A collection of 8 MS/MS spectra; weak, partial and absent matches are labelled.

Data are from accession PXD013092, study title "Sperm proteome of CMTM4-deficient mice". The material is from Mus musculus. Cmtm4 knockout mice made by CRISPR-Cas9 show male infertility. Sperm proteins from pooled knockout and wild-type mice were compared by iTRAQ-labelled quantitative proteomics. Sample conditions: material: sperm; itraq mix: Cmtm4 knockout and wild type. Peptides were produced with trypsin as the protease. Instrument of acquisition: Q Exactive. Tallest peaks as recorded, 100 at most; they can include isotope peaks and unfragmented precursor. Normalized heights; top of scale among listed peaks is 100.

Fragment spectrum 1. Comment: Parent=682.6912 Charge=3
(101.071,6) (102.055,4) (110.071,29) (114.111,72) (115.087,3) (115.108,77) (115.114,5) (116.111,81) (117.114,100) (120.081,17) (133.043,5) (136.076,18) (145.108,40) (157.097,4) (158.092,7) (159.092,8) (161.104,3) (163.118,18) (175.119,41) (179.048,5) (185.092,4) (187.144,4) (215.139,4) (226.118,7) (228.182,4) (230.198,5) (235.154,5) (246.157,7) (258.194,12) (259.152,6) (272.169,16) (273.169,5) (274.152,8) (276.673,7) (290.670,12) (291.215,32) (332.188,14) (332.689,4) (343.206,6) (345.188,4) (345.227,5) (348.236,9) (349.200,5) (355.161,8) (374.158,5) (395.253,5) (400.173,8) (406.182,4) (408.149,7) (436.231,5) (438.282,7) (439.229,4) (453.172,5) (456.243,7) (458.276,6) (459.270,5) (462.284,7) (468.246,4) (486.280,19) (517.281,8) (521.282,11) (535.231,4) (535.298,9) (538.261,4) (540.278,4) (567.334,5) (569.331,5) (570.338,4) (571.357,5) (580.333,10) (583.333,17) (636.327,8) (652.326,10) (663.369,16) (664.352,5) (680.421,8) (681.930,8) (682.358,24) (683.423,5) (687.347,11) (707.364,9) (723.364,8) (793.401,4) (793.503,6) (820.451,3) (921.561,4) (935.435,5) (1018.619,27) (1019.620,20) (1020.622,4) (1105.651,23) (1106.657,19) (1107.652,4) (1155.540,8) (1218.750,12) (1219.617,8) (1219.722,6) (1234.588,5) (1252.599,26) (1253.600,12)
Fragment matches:
ion	m/z
y1 +R	175.119
y3 +YT	439.229
y4 +T	540.278
y5 +F	687.347
y10	1155.540
y11 +P	1252.599
b1 +(itraq4)-I	258.194
b2 +H	395.253
b4 +GQ	580.333
b4^2	290.670
y1-17	158.092
y11-18	1234.588
b5-18	663.369
b5-17	664.352
b5-18^2	332.188
a1	230.198
internal-PSD(-h2o)GN	453.172
imm(Q)	101.071
imm(H)	110.071
imm(F)	120.081
imm(Y)	136.076
tag ion	145.108
reporter ion	114.111
reporter ion	115.108
reporter ion	115.114
reporter ion	116.111
reporter ion	117.114
b5-18^2+i	332.689
y11+i	1253.600
Sequence: (itraq4)-IHGQTIPSD(-h2o)GNIFTYTR
Match confidence: possible
Also possible: (itraq4)-IHGQTIPS(-h2o)DGNIFTYTR (possible)
The peaks do not settle the modification site.

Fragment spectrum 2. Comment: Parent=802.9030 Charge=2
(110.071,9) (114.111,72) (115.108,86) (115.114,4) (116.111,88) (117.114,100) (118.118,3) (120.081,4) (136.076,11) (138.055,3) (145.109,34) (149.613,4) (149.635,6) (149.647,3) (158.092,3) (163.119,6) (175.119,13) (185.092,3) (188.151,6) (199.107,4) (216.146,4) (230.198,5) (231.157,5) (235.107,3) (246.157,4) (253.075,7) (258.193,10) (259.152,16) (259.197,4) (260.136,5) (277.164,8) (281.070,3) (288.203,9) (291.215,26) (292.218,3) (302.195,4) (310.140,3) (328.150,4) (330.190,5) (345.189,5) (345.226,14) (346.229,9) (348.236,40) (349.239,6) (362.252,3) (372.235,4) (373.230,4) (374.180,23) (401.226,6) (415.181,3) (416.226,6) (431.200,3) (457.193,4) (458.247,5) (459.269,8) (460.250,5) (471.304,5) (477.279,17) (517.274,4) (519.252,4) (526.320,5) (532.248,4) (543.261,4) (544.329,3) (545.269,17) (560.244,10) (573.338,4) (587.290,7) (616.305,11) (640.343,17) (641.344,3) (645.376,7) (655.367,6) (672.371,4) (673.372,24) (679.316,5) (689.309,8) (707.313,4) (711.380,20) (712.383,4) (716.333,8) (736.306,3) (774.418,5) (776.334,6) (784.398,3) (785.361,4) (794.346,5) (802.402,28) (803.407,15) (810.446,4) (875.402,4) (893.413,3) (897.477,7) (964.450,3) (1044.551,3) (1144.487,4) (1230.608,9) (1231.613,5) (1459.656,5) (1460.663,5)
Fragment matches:
ion	m/z
y1 +K(itraq4)	291.215
y2 +G	348.236
y3 +E	477.279
y4 +Y	640.343
y5 +A	711.380
y6 +V	810.446
y7 +S	897.477
y8 +F	1044.551
y10 +GE	1230.608
b1 +(itraq4)-N	259.152
b2 +N(deam)	374.180
b3 +G	431.200
b4 +E	560.244
b5 +F	707.313
b6 +S	794.346
b7 +V	893.413
b8 +A	964.450
y3-18	459.269
y3-17	460.250
b5-18	689.309
b6-18	776.334
b7-18	875.402
a1	231.157
a4	532.248
a5	679.316
p^2	802.402
internal-FS	235.107
imm(F)	120.081
imm(Y)	136.076
tag ion	145.109
reporter ion	114.111
reporter ion	115.108
reporter ion	115.114
reporter ion	116.111
reporter ion	117.114
reporter ion+i	118.118
y1+i	292.218
y2+i	349.239
y4+i	641.344
y5+i	712.383
y10+i	1231.613
Sequence: (itraq4)-NN(deam)GEFSVAYEGK(itraq4) isolated at M+1
Match confidence: likely
Also possible: (itraq4)-N(deam)NGEFSVAYEGK(itraq4) isolated at M+1 (unlikely)

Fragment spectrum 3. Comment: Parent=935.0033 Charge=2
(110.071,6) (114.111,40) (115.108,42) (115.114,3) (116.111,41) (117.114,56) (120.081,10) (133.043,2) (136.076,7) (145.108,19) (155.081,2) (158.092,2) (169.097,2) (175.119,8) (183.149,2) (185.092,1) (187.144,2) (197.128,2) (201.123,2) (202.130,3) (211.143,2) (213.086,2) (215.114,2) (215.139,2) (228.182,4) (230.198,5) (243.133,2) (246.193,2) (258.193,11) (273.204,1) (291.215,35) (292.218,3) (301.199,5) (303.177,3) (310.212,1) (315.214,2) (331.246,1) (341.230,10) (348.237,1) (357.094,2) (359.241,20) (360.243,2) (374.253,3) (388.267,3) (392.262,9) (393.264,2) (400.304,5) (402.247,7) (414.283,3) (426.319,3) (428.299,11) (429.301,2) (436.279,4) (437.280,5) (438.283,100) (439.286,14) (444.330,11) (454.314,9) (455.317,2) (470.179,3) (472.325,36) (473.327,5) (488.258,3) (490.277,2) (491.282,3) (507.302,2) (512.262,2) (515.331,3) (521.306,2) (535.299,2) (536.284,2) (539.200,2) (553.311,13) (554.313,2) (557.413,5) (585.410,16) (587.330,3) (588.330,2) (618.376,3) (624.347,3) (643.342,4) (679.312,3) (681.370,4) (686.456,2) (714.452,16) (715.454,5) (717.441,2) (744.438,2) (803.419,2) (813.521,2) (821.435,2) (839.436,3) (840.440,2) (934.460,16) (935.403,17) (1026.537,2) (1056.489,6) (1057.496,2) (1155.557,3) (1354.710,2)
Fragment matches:
ion	m/z
y1 +K(itraq4)	291.215
y2 +F	438.283
y3 +N(deam)	553.311
y4 +A	624.347
y5 +G	681.370
y7 +GT	839.436
y9 +GC(cam)	1056.489
y10 +V	1155.557
b1 +(itraq4)-L	258.193
b2 +T	359.241
b3 +L	472.325
b4 +L	585.410
b5 +E	714.452
b6 +V	813.521
y1-18	273.204
y3-18	535.299
y3-17	536.284
y7-18	821.435
b2-18	341.230
b3-18	454.314
a1	230.198
a2	331.246
a3	444.330
a4	557.413
a5	686.456
internal-TL-28	187.144
internal-TL-18	197.128
internal-TL	215.139
internal-LE	243.133
imm(F)	120.081
imm(C(cam))	133.043
tag ion	145.108
reporter ion	114.111
reporter ion	115.108
reporter ion	115.114
reporter ion	116.111
reporter ion	117.114
y1+i	292.218
b2+i	360.243
y2+i	439.286
b3-18+i	455.317
b3+i	473.327
y3+i	554.313
b5+i	715.454
y7+i	840.440
y9+i	1057.496
Sequence: (itraq4)-LTLLEVGC(cam)GTGAN(deam)FK(itraq4)
Match confidence: confident
Also possible: none
PTMs: an iTRAQ 4-plex tag on the N-terminus, carbamidomethylation on C8, deamidation on N13 and an iTRAQ 4-plex tag on K15
Order taken from the database: G7-C8, G9-T10

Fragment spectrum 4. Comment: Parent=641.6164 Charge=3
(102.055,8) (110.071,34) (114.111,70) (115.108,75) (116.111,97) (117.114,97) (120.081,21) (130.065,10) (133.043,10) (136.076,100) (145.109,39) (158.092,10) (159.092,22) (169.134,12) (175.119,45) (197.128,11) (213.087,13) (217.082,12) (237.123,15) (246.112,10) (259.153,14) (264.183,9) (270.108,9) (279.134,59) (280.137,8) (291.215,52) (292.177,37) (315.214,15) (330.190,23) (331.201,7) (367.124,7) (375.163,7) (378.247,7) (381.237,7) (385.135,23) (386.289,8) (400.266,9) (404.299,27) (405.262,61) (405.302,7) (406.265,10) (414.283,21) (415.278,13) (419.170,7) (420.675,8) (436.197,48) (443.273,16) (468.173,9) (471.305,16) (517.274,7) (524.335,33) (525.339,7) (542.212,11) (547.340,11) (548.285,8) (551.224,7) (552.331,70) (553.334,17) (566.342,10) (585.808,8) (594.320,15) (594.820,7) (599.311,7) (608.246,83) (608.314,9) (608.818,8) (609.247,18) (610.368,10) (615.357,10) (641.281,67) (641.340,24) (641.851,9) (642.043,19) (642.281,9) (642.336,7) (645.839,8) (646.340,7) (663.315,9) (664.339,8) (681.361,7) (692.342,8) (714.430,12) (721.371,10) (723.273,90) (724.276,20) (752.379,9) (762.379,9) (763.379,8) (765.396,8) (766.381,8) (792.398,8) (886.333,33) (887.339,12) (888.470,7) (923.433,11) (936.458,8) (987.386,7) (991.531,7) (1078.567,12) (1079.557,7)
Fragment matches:
ion	m/z
y1 +R	175.119
y3 +C(cam)T	436.197
y4 +D	551.224
y5 +G	608.246
y6 +D	723.273
y7 +Y	886.333
y8 +T	987.386
b1 +(itraq4)-F	292.177
b2 +I	405.262
b3 +F	552.331
b7	936.458
y1-17	158.092
y3-17	419.170
a1	264.183
a3	524.335
internal-PN(deam)	213.087
internal-DT	217.082
internal-PN(deam)G	270.108
internal-PN(deam)GD	385.135
imm(F)	120.081
imm(C(cam))	133.043
imm(Y)	136.076
tag ion	145.109
reporter ion	114.111
reporter ion	115.108
reporter ion	116.111
reporter ion	117.114
b2+i	406.265
a3+i	525.339
b3+i	553.334
y5+i	609.247
y6+i	724.276
y7+i	887.339
Sequence: (itraq4)-FIFPN(deam)GDTYDGDC(cam)TR
Match confidence: probable
Also possible: none
PTMs: an iTRAQ 4-plex tag on the N-terminus, deamidation on N5 and carbamidomethylation on C13
Order taken from the database: P4-D7, C13-T14

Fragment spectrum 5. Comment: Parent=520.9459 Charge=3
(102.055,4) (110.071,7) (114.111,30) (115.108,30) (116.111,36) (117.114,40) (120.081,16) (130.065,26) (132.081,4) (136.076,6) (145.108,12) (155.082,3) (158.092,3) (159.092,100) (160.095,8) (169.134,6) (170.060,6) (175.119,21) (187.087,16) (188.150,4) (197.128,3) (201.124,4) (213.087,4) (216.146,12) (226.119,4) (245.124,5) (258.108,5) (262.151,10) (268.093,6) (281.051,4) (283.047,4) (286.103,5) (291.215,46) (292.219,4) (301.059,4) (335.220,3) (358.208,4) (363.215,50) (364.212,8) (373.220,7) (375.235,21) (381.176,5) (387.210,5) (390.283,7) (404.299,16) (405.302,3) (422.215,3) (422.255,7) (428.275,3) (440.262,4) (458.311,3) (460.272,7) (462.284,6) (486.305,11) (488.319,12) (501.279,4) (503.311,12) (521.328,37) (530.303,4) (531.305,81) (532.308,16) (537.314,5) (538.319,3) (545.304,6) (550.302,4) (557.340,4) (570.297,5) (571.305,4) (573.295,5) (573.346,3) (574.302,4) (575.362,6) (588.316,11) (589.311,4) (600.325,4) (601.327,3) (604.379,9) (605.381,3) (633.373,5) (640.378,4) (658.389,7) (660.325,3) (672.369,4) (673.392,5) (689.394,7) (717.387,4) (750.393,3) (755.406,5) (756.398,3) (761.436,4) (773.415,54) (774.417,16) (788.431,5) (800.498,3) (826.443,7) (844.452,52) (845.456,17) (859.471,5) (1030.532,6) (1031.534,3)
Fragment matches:
ion	m/z
y1 +R	175.119
y2 +S	262.151
y3 +L	375.235
y4 +I	488.319
y6 +T(-h2o)S	658.389
y7 +D	773.415
y7^2	387.210
y8 +A	844.452
y9 +W	1030.532
b1 +(itraq4)-A	216.146
b2 +F	363.215
b3 +P	460.272
b4 +A	531.305
b5 +W	717.387
y1-17	158.092
y2-17	245.124
y3-17	358.208
y5-18	557.340
y6-18	640.378
y7-18	755.406
y8-18	826.443
a1	188.150
a2	335.220
a4	503.311
a5	689.394
internal-SI	201.124
internal-DT(-h2o)S-18	268.093
internal-DT(-h2o)S	286.103
imm(F)	120.081
imm(W)	159.092
tag ion	145.108
reporter ion	114.111
reporter ion	115.108
reporter ion	116.111
reporter ion	117.114
imm(W)+i	160.095
b4+i	532.308
y7+i	774.417
y8+i	845.456
y9+i	1031.534
Sequence: (itraq4)-AFPAWADT(-h2o)SILSR
Match confidence: likely
Also possible: (itraq4)-AFPAWADTS(-h2o)ILSR (unlikely)
The peaks do not settle the modification site.

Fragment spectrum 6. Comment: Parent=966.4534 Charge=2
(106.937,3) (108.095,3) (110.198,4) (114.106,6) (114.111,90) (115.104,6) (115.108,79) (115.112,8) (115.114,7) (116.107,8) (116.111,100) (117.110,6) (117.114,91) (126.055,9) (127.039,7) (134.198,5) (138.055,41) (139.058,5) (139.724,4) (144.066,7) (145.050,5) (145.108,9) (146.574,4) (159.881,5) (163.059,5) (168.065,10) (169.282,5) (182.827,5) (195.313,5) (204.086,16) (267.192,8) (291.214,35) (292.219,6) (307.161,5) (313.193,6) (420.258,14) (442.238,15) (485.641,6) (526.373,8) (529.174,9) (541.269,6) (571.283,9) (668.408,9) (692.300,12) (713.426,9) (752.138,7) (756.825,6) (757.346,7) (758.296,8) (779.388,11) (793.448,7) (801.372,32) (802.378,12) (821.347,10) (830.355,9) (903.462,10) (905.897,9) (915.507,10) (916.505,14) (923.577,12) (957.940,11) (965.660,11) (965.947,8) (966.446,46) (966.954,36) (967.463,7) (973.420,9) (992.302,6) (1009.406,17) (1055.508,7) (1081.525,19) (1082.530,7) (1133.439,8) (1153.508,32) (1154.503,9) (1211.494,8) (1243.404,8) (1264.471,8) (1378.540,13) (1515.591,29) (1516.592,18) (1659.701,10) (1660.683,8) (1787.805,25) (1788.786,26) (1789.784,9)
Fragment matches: -
Sequence: unassigned

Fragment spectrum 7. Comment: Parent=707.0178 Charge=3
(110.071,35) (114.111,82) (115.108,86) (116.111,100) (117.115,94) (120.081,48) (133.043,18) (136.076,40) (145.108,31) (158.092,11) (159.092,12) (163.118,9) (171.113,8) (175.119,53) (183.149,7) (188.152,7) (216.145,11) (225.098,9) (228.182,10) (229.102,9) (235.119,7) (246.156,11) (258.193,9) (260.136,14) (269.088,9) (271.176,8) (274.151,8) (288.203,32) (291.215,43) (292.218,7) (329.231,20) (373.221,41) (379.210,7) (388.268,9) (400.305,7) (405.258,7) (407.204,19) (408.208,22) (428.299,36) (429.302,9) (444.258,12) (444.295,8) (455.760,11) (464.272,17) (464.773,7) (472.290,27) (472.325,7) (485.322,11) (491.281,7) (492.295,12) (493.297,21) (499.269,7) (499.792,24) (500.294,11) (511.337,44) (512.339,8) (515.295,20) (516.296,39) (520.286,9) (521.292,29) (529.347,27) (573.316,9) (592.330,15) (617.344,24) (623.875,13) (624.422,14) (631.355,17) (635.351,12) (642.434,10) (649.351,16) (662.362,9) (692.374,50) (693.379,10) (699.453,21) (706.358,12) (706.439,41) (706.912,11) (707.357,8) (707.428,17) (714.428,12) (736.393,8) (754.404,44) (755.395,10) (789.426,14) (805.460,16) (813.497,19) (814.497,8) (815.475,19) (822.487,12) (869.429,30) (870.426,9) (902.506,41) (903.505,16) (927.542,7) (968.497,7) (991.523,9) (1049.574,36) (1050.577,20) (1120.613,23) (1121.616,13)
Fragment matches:
ion	m/z
y1 +R	175.119
y2 +L	288.203
y4 +PM	516.296
y5 +T	617.344
y6 +H	754.404
y7 +N(deam)	869.429
y8 +V	968.497
b1 +(itraq4)-L	258.193
b2 +D	373.221
b3 +V	472.290
b4 +Y	635.351
b5 +G	692.374
b6 +L	805.460
b8 +AD	991.523
y1-17	158.092
y2-17	271.176
y4-17	499.269
y6-18	736.393
a3	444.295
imm(H)	110.071
imm(C(cam))	133.043
imm(Y)	136.076
tag ion	145.108
reporter ion	114.111
reporter ion	115.108
reporter ion	116.111
reporter ion	117.115
b5+i	693.379
y7+i	870.426
Sequence: (itraq4)-LDVYGLADC(cam)VN(deam)HTPMLR
Match confidence: probable
Also possible: none
PTMs: an iTRAQ 4-plex tag on the N-terminus, carbamidomethylation on C9 and deamidation on N11
Order taken from the database: A7-D8, P14-M15

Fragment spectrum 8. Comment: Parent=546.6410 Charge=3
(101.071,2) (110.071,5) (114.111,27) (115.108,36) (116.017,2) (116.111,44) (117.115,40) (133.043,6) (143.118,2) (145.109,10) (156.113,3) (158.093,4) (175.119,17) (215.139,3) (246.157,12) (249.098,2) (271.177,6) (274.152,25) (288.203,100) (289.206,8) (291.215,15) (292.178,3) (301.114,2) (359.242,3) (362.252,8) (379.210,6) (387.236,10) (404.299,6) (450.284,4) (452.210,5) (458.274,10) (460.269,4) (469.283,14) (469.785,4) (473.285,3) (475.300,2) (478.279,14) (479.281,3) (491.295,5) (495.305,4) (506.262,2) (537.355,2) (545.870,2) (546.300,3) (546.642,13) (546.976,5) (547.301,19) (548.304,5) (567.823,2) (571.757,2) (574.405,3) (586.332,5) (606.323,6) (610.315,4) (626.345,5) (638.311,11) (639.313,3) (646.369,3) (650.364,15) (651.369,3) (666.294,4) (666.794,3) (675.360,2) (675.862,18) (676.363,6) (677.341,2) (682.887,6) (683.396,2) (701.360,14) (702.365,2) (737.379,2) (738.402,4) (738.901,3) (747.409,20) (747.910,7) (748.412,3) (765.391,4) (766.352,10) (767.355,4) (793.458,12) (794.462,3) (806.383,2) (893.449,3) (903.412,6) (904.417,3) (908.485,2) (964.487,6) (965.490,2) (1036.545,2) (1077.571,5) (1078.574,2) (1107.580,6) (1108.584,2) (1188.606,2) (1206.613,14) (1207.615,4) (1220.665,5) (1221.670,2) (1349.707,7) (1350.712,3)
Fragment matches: -
Sequence: not identified